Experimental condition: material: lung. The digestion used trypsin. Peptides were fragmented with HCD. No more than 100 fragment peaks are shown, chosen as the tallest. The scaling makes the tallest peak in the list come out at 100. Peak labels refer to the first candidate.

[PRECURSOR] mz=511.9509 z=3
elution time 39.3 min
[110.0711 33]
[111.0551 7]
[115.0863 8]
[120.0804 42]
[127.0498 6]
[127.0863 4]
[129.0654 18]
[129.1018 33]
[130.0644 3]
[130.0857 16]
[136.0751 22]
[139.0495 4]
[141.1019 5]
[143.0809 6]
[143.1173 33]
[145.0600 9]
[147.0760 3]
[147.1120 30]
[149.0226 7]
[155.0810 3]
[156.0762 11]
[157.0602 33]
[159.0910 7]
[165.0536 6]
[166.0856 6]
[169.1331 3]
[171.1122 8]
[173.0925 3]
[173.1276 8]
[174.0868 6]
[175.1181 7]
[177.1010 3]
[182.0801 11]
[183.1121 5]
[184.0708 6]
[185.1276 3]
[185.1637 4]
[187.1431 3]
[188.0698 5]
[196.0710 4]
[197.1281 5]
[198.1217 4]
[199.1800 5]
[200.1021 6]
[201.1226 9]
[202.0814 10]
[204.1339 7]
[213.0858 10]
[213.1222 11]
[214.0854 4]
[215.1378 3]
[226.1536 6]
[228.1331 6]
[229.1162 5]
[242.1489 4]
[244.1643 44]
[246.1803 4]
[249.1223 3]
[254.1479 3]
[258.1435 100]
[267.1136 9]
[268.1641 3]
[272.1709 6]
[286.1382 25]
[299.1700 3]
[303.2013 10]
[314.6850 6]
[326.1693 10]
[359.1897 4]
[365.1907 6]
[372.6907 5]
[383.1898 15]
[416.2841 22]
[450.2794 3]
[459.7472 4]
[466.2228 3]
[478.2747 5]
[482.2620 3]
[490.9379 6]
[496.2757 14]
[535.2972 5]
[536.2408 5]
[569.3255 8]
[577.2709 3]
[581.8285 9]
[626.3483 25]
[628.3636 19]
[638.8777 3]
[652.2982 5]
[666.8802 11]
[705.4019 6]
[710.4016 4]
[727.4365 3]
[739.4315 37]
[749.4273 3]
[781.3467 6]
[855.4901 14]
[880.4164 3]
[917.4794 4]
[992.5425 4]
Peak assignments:
ion	m/z
immonium H	110.0711
y1-H2O	129.1018
y1-NH3	130.0857
y1	147.1120
a2	174.0868
b2-H2O	184.0708
b2	202.0814
int. GLG	228.1331
y2	246.1803
int. SGL	258.1435
int. AVP	268.1641
int. DIG	286.1382
y3	303.2013
y6^2	314.6850
int. PDI	326.1693
int. GLHG	365.1907
int. AVPD	383.1898
y4	416.2841
int. PDIGV	482.2620
y12^2	581.8285
y6	628.3636
y14^2	666.8802
y15^2	710.4016
y7	727.4365
y9	855.4901
y10	992.5425
First choice: [Carbamidomethyl]-GSGLGLHGAVPDIGVK, probability 65% or GSGLGLH[Carbamidomethyl]GAVPDIGVK, probability 10%
Localization is not certain.
Measured neutral mass: 1532.831 Da